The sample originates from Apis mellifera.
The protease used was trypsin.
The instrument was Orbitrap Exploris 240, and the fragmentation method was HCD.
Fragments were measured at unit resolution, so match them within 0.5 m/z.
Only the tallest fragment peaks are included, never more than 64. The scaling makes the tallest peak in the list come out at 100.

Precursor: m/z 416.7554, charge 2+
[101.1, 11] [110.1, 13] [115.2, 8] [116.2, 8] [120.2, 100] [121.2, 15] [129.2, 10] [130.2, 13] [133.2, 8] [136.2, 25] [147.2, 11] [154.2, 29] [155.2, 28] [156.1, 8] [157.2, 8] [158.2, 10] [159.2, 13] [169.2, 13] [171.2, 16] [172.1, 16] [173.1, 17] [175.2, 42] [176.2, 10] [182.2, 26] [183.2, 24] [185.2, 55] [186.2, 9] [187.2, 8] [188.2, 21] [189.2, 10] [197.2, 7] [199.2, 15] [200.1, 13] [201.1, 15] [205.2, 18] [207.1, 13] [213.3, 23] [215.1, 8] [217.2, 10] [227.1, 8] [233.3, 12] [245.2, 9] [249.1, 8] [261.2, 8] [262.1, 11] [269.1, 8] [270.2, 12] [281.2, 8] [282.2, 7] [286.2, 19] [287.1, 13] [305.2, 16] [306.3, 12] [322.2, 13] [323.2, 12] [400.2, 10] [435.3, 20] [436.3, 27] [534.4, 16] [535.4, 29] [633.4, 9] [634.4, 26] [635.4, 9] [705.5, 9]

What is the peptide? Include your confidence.
QAVVLFR
Confidence: near certain, 99%

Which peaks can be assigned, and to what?
a1 101.1
F immonium 120.2
y1-NH3 158.2
a2 172.1
y1 175.2
b2-H2O 182.2
b3-H2O 281.2
y2-NH3 305.2
y2 322.2
y3 435.3
y4 534.4
y5 633.4

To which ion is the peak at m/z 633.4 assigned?
m/z 633.4, ion y5, the last 5 residues (VVLFR), charge 1+.